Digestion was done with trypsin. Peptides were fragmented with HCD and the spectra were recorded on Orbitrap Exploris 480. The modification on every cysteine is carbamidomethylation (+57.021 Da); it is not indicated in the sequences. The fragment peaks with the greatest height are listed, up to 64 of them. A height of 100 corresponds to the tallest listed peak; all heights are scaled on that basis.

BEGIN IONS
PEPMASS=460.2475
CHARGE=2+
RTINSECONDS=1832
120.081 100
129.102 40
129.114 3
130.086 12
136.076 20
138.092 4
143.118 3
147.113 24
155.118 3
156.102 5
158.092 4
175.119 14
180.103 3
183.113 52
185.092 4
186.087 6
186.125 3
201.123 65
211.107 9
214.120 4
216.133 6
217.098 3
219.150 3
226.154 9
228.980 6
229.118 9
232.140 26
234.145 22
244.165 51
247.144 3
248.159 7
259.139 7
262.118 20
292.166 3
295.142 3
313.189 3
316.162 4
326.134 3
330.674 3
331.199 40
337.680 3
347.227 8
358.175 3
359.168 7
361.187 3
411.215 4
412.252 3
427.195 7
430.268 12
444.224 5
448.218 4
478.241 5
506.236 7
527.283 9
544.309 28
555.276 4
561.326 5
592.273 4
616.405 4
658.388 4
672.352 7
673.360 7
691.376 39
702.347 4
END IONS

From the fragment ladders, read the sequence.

The precursor, m/z 460.2475 with charge state 2+, has neutral mass 918.480 Da.

y ions read from the C-terminal end; the starting point is water plus a proton (19.018):
y1 147.113: +128.095 = K
y2 244.165: +97.052 = P
y3 331.199: +87.034 = S
y4 430.268: +99.069 = V
y5 544.309: +114.041 = N
y6 691.376: +147.067 = F
Between the last y ion and the whole peptide (MH+): 228.11 = tentatively D + L/I, or E + V, or M + P, order unknown

The steps fix <gap 228.11>FNVSPK, where a mass stands for residues that they leave open.

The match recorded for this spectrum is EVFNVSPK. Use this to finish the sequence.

EV accounts for the 228.11 gap (calc. 228.111).
Total: 918.481 Da calculated, 918.480 Da from the precursor.

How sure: 0.99
Ion assignments:
imm(F) 120.081
y1-H2O 129.102
y1-NH3 130.086
y1 147.113
SP internal 185.092
NV-CO internal 186.125
a2 201.123
b2-H2O 211.107
NV internal 214.120
VF-CO internal 219.150
y2-H2O 226.154
b2 229.118
y2 244.165
VF internal 247.144
FN internal 262.118
y3-H2O 313.189
y3 331.199
y6-NH3^2+ 337.680
b3-H2O 358.175
VFN internal 361.187
y4-H2O 412.252
y4 430.268
FNVS internal 448.218
y5-NH3 527.283
y5 544.309
y6 691.376
Likely interfering peptide: RDSFTGTGVIVTK [z=3] - y2 248.159, y3 347.227, b3 359.168, b4 506.236, y6 616.405